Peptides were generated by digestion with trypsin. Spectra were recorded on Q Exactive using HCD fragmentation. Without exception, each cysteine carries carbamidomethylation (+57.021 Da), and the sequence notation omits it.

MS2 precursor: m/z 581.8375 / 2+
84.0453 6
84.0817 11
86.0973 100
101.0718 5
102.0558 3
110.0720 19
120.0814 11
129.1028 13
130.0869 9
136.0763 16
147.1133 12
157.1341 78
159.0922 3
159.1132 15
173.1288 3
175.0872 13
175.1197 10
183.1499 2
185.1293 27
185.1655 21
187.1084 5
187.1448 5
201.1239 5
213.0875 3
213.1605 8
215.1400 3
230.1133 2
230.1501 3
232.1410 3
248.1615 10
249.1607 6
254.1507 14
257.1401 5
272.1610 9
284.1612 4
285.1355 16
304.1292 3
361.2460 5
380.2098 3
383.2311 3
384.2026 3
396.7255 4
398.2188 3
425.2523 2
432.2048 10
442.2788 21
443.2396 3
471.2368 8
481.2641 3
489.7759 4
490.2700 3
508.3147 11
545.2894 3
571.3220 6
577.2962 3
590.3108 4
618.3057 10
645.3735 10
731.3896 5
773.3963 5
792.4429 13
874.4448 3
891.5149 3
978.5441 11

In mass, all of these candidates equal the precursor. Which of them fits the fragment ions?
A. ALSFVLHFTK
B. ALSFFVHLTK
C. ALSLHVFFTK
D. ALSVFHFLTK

Which one? D, ALSVFHFLTK. Matched b and y ions per candidate: 8 for A, 8 for B, 7 for C and 12 for D.

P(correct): 0.99
Marked peaks: {"84.0817": "immonium K-NH3", "86.0973": "immonium L/I", "110.0720": "immonium H", "120.0814": "immonium F", "129.1028": "y1-H2O", "130.0869": "y1-NH3", "147.1133": "y1", "157.1341": "a2", "159.1132": "int(SV-CO)", "173.1288": "int(LS-CO)", "185.1293": "b2", "187.1084": "int(SV)", "187.1448": "int(LT-CO)", "201.1239": "int(LS)", "215.1400": "int(LT)", "230.1501": "y2-H2O", "248.1615": "y2", "254.1507": "b3-H2O", "257.1401": "int(FH-CO)", "272.1610": "b3", "285.1355": "int(FH)", "361.2460": "y3", "384.2026": "int(VFH)", "396.7255": "y6++", "398.2188": "int(HFL)", "432.2048": "int(FHF)", "471.2368": "int(SVFH)", "481.2641": "y8-NH3++", "489.7759": "y8++", "508.3147": "y4", "545.2894": "int(FHFL)", "645.3735": "y5", "792.4429": "y6", "891.5149": "y7", "978.5441": "y8"}